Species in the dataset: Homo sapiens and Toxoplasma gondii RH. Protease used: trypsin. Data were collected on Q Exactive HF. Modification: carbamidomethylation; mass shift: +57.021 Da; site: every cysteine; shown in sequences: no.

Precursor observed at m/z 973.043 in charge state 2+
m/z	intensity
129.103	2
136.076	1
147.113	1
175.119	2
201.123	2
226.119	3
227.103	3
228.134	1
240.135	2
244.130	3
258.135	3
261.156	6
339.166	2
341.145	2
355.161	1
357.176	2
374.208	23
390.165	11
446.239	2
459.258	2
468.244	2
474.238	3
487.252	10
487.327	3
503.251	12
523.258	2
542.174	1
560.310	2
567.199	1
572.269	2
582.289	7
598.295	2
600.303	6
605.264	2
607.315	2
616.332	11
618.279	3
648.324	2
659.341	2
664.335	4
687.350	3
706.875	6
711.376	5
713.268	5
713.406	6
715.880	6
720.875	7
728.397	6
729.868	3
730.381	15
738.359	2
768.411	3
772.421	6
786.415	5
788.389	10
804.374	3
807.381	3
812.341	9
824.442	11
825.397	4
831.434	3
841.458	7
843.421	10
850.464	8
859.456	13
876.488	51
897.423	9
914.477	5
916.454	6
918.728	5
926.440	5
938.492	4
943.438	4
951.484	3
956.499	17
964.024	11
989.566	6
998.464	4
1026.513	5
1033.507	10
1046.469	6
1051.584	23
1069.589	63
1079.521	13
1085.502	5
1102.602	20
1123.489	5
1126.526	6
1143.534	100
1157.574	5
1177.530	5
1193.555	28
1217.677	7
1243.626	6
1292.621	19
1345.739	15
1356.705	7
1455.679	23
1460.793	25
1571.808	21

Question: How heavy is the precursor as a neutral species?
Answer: Subtract 1.00728 from the m/z and multiply the result by 2: 1944.071 Da.

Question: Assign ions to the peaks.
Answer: 147.113 = y1, 261.156 = y2, 487.327 = y4, 876.488 = y7, 989.566 = y8, 1217.677 = y10, 1460.793 = y12, 357.176 = b3, 600.303 = b5, 728.397 = b6, 843.421 = b7, 956.499 = b8, 1069.589 = b9, 729.868 = b12 2+, 1571.808 = b13, 786.415 = b13 2+, 129.103 = y1-H2O, 244.130 = y2-NH3, 859.456 = y7-NH3, 850.464 = y14-NH3 2+, 339.166 = b3-H2O, 468.244 = b4-NH3, 582.289 = b5-H2O, 711.376 = b6-NH3, 825.397 = b7-H2O, 938.492 = b8-H2O, 1051.584 = b9-H2O, 720.875 = b12-H2O 2+, 201.123 = a2, 964.024 = prec-H2O 2+, 374.208 = LPY internal, 390.165 = PYE internal, 487.252 = KDKD internal, 503.251 = LPYE internal, 616.332 = PYEII internal, 730.381 = PYEIIN internal, 136.076 = Y immonium

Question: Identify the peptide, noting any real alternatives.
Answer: {"EVQKDKDLLPYEIINK": 0.99}
Probably co-isolated: SLGYAYVNYQGIQDAER, 2+, precursor 973.97. Ions: 175.119 = y1, 788.389 = y7, 916.454 = y8, 1193.555 = y10, 1292.621 = y11, 1455.679 = y12